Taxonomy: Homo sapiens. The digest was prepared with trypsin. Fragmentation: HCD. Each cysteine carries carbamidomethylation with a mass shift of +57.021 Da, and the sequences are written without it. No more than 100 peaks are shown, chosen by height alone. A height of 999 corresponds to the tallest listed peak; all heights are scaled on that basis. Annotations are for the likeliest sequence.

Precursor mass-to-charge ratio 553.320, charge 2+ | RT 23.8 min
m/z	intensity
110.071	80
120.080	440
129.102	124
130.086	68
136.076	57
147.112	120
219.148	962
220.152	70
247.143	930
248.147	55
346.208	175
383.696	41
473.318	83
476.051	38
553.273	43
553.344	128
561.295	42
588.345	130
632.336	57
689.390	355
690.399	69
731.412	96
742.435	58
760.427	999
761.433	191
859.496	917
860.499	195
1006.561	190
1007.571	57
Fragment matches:
760.427	y7
219.148	a2
247.143	b2
859.496	y8
120.080	immonium F
689.390	y6
860.499	y8 M+1
761.433	y7 M+1
1006.561	y9
346.208	b3
588.345	y5
129.102	y1-H2O
147.112	y1
473.318	y4
220.152	a2 M+1
690.399	y6 M+1
130.086	y1-NH3
1007.571	y9 M+1
248.147	b2 M+1
Proposed peptide: VFVATDAVRK, 99%
Modified residues: none; Chemical formula: C50H84N14O14; Matched intensity: 91%; Bond coverage: 7 of 9; Order not fixed by the main ion series: A7-R9